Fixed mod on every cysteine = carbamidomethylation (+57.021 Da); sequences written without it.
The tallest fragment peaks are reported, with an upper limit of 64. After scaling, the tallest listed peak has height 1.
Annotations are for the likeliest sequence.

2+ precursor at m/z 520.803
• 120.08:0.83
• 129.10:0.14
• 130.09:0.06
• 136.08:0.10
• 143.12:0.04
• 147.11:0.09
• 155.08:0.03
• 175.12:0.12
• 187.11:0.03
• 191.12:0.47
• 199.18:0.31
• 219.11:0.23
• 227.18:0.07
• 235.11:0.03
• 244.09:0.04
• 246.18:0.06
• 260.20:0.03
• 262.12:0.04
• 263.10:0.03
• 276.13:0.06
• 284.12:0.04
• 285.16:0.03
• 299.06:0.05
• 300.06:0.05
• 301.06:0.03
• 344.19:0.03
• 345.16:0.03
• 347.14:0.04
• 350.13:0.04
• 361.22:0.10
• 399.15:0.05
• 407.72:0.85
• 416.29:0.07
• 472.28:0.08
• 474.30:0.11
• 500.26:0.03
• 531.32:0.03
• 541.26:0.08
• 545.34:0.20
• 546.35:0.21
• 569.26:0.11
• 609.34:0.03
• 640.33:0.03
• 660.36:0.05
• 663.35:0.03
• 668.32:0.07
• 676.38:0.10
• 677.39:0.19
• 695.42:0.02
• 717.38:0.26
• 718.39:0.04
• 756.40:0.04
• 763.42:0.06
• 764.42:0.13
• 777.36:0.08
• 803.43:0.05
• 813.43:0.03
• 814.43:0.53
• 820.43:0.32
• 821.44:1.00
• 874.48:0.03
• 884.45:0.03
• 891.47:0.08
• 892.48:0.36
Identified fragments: y1 +K at 147.11, y2 +V at 246.18, y4 +GL at 416.29, y5 +D at 531.32, y6 +E at 660.36, y7 +G at 717.38, y8 +P at 814.43, y8(2+) at 407.72, b2 +LL at 227.18, y1-18 at 129.10, y1-17 at 130.09, a2 at 199.18, internal-PGE at 284.12, internal-PGED at 399.15, internal-PGEDGL at 569.26
Leading candidate: LLPGEDGLVK (prob. 99%)
Modified residues: none
Formula: C47H81N11O15
Calculated mass: 1039.5914 Da
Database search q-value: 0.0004
Order taken from the database: G7-L8
Probable second peptide in the scan: FAGSMAISVR, 2+, precursor 519.77. Ions: y1 at 175.12, b2 at 219.11, b3 at 276.13, y3 at 361.22, y4 at 474.30, y5 at 545.34, y6 at 676.38, y7 at 763.42, y8 at 820.43, y9 at 891.47

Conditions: Taxon: Moorella thermoacetica ATCC 39073. Sample conditions: strain: ATCC 39073. Proteins were cut into peptides with trypsin. Recorded with HCD fragmentation (instrument: Orbitrap Fusion Lumos).